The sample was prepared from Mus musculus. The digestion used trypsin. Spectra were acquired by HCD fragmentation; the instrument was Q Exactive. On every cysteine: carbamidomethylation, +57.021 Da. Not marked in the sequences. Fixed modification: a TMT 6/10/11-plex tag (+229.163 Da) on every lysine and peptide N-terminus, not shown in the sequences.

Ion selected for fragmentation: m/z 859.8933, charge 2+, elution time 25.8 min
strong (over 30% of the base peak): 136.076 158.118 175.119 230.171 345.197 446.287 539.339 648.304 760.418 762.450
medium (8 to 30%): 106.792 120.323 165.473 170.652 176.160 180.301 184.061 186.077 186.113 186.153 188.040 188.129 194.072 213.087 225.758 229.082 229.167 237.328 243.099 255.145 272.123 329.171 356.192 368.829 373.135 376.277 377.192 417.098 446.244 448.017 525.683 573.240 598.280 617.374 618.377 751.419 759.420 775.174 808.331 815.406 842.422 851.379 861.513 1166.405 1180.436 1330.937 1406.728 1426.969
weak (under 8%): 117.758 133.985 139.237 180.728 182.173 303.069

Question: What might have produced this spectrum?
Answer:
1) DTSDCCPDYK: 0.99

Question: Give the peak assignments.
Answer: 136.076 [imm Y], 230.171 [tag ion], 345.197 [b1], 376.277 [y1], 446.244 [b2], 539.339 [y2], 648.304 [b4], 751.419 [y4], 808.331 [b5], 851.379 [prec-17(2+)], 1180.436 [b8]

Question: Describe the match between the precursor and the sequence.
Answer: Calculated m/z 859.8919 implies an error of +1.6 ppm.

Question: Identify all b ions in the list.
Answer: b1, b2, b4, b5 and b8.

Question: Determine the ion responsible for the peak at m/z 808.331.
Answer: The signal at m/z 808.331 is annotated b5: the first 5 residues (DTSDC), charge 1+.

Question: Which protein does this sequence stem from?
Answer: Tubulointerstitial nephritis antigen-like (Tinag, Q9WUR0), residues 89 to 98.